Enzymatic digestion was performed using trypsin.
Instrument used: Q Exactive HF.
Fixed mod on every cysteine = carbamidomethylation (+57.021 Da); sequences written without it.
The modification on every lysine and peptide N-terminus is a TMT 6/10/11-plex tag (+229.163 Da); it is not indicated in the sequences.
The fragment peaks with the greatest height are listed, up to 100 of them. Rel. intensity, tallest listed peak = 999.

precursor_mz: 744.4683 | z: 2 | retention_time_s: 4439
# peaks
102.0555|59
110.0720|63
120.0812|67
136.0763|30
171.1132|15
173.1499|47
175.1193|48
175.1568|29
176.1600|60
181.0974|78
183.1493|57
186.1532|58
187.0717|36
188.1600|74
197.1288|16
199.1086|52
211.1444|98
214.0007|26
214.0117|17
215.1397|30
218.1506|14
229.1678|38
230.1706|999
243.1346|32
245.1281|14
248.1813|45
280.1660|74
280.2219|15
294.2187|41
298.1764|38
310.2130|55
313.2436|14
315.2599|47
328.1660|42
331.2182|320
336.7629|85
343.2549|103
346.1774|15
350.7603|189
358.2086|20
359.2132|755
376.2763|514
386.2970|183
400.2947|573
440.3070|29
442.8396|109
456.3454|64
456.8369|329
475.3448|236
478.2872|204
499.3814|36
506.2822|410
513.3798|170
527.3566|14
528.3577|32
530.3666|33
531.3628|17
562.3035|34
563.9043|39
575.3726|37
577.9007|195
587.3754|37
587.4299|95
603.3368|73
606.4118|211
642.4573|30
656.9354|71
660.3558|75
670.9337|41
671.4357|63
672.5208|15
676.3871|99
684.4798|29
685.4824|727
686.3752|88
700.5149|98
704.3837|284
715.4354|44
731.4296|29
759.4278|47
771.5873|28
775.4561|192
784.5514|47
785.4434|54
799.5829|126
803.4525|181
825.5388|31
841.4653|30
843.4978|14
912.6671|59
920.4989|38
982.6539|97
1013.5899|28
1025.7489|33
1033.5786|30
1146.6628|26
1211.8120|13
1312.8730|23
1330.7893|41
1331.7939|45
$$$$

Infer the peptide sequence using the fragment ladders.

The precursor's neutral mass is 1486.922 Da, given m/z 744.4683 and charge 2+.

From the C-terminus, the y series, with water plus one proton (19.018) as its origin:
y1 376.2763: +357.2585 = K(+229.16)
y2 475.3448: +99.0685 = V
y4 685.4824: +210.1376 = a gap, perhaps L/I + P
y5 784.5514: +99.0690 = V
y7 982.6539: +198.1025 = a gap, perhaps P + T
Whole peptide (MH+) minus the last y ion: 505.28 = a gap, perhaps E + F, after taking off the terminal +229.16

From a start of one proton (1.007), the b ions read from the N-terminal end:
b1 359.2132: +358.2059 = E with the terminal +229.16
b2 506.2822: +147.0690 = F
b3 603.3368: +97.0546 = P
b4 704.3837: +101.0469 = T
b5 803.4525: +99.0688 = V
b7 1013.5899: +210.1374 = a gap, perhaps L/I + P
The whole peptide (MH+ - H2O) lies 456.33 above the last b ion, matching a gap, perhaps K(+229.16) + V

Together the steps give EFPTV(210.1374 Da)VK, with each open stretch written as its mass.

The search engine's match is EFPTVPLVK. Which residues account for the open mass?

PL accounts for the 210.1374 gap (calc. 210.137).
The whole peptide comes to 1486.916 Da, against 1486.922 measured.

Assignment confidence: 0.99
Interpreted peaks: 102.0555 [imm(E)], 120.0812 [imm(F)], 230.1706 [whole tag], 280.1660 [internal PTV-H2O], 298.1764 [internal PTV], 310.2130 [internal VPL], 328.1660 [internal FPT-H2O], 331.2182 [a1], 346.1774 [internal FPT], 359.2132 [b1], 376.2763 [y1], 475.3448 [y2], 478.2872 [a2], 506.2822 [b2], 603.3368 [b3], 676.3871 [a4], 685.4824 [y4], 686.3752 [b4-H2O], 704.3837 [b4], 775.4561 [a5], 784.5514 [y5], 785.4434 [b5-H2O], 803.4525 [b5], 982.6539 [y7], 1013.5899 [b7]
Probable second peptide in the scan: LLLGAGAVAYGVR/2 at m/z 744.96, with 175.1193 [y1], 825.5388 [b7], 920.4989 [y10], 1033.5786 [y11], 1146.6628 [y12]